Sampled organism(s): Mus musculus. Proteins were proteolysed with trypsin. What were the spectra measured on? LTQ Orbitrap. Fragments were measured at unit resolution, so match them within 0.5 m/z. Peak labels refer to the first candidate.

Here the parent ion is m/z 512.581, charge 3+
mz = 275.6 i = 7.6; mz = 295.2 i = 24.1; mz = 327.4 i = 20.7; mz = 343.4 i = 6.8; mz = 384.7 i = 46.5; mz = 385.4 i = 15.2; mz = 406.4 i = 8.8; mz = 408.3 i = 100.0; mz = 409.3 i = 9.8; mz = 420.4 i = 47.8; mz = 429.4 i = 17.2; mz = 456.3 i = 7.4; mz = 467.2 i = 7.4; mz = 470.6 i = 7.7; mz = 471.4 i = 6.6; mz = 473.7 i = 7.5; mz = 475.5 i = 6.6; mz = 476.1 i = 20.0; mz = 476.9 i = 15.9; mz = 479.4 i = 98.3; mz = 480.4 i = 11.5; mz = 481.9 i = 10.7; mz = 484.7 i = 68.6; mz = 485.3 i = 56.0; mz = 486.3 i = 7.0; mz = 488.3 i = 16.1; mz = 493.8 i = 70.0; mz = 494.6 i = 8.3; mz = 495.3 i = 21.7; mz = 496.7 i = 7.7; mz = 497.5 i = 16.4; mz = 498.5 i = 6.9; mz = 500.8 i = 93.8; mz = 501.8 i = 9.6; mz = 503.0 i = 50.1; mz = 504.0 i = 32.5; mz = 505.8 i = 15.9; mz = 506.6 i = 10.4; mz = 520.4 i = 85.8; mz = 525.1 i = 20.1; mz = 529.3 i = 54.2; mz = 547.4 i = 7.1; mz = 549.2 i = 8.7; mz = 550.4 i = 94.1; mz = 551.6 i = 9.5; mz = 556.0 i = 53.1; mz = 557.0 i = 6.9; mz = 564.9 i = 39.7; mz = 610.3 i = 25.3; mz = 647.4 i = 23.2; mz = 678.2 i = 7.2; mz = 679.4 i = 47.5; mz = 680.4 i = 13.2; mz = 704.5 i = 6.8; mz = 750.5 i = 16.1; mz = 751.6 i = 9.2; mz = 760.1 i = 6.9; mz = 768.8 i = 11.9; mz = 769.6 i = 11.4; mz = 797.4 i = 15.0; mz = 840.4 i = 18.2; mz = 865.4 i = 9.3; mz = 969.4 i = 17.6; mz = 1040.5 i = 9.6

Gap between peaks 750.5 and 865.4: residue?
A residue mass of 115.0, that of aspartate (D), matches the observed gap of 114.9.

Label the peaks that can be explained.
{"y2 +NR(+6.02)": 295.2, "y3 +I": 408.3, "y4 +A": 479.4, "y5 +A": 550.4, "y5++": 275.6, "y6 +E": 679.4, "y7 +A": 750.5, "y8 +D": 865.4, "y9++ +Q": 497.5, "y11++ +YH": 647.4, "y12++ +N": 704.5, "b7++": 429.4, "b8++ +E": 493.8, "b9++ +A": 529.3, "b10++ +A": 564.9, "b12++ +IN": 678.2, "y9-H2O++": 488.3, "b4-H2O": 525.1, "b6-H2O++": 384.7, "b7-H2O++": 420.4, "b8-NH3": 969.4, "b8-H2O++": 484.7, "b9-NH3": 1040.5, "b9-H2O++": 520.4, "y3 M+1": 409.3, "y4 M+1": 480.4, "y6 M+1": 680.4, "y7 M+1": 751.6}

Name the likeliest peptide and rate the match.
QNYHQDAEAAINR(+6.02) [very high, 99%]

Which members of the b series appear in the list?
b7, b8, b9, b10 and b12.